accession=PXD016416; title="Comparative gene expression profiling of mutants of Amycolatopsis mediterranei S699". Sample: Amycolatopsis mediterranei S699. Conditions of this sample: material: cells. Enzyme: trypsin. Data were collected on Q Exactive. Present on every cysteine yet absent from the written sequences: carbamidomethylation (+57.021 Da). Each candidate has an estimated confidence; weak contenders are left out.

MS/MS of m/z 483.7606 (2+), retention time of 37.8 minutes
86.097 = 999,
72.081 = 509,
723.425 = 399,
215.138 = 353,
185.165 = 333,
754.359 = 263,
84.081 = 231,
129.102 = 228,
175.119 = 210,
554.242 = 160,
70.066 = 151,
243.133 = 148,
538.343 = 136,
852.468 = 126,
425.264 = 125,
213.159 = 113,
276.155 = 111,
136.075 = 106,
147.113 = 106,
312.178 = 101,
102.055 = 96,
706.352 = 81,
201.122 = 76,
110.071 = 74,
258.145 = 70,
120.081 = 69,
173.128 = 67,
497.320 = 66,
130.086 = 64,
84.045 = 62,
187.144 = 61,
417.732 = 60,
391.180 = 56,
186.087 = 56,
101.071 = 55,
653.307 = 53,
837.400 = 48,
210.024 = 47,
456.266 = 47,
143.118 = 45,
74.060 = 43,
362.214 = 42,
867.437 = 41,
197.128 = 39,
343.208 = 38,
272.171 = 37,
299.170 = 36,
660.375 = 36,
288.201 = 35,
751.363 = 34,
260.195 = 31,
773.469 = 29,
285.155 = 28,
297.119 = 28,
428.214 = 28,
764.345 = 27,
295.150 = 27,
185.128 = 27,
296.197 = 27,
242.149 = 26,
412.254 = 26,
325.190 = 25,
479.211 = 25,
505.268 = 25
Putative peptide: VLTVYDEK (0.99)
Modified residues: none
Molecular formula: C44H71N9O15
Share of listed intensity explained: 62%
Cleavages seen: 7 of 7
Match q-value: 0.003
Taxon: Amycolatopsis mediterranei
Assignments: 86.10 immonium L/I, 72.08 immonium V, 215.14 internal LT, 185.17 a2, 754.36 y6, 84.08 immonium K-NH3, 129.10 y1-H2O, 554.24 y4, 213.16 b2, 276.16 y2, 136.08 immonium Y, 147.11 y1, 102.06 immonium E, 201.12 internal TV, 258.15 y2-H2O, 173.13 internal TV-CO, 130.09 y1-NH3, 84.05 immonium E-H2O, 187.14 internal LT-CO, 391.18 y3, 653.31 y5, 74.06 immonium T, 867.44 y7, 197.13 internal LT-H2O, 296.20 b3-H2O, 479.21 internal TVYD